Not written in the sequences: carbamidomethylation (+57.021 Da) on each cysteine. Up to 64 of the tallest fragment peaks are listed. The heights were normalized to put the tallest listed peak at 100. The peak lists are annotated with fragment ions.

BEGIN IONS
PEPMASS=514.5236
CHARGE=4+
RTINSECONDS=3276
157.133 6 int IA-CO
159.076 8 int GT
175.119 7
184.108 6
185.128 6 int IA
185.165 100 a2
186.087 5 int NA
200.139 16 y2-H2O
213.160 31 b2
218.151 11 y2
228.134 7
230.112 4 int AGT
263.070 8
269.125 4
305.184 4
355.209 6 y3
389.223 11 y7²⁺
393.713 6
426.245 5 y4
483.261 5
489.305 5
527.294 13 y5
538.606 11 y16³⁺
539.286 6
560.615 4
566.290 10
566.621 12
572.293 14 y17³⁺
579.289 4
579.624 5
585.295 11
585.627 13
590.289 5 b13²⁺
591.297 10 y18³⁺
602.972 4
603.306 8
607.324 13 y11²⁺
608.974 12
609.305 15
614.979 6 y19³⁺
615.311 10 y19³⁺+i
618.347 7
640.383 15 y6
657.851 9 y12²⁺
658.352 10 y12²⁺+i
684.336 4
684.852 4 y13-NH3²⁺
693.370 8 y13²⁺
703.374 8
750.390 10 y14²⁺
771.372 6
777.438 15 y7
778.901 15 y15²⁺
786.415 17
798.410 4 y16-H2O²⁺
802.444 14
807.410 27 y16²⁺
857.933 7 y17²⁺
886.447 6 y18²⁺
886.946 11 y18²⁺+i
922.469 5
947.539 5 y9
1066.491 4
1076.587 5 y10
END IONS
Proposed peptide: VIAGTGGNATHEAVHLTAHAK, probability 99%
PTMs: none; Chemical formula: C88H143N29O28; Matched intensity: 67%; Species: Aquifex aeolicus; Order not shown by the fragments: V1-I2, A20-K21

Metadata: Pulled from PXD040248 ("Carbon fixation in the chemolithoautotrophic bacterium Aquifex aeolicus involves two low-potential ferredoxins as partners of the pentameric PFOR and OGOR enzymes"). The sample material stems from Aquifex aeolicus. Sample conditions: strain: VF5; material: cells; medium: SME mineral medium with thiosulfate under H2/CO2; time: late exponential phase; extract: total protein extract (5% SDS), S-Trap digestion. The proteins underwent trypsin digestion. The peptide ions were fragmented by HCD; the mass spectrometer was Q Exactive.